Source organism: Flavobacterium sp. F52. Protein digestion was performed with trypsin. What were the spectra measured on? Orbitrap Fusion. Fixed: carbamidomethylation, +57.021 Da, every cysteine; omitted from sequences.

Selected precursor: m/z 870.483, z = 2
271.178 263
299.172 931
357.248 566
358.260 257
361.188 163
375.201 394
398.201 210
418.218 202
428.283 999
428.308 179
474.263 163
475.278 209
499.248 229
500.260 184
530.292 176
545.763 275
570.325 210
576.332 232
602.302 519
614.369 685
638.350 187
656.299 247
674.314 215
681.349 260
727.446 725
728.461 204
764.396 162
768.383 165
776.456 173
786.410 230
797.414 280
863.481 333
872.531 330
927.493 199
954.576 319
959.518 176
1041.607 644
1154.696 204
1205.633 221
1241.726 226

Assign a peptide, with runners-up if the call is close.
NAIAESLSNIIWAPIK
Chance of being right: 99%

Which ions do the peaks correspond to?
357.25 y3, 428.28 y4, 614.37 y5, 727.45 y6, 954.58 y8, 1041.61 y9, 1154.70 y10, 1241.73 y11, 299.17 b3, 499.25 b5, 786.41 b8, 681.35 b7-H2O, 768.38 b8-H2O, 271.18 a3
Likely also present: QLMSDVPYGVLLSGGLDSSITSAVAK/3 at m/z 870.12, with 576.33 y6, 674.31 b6, 863.48 y9, 1205.63 y13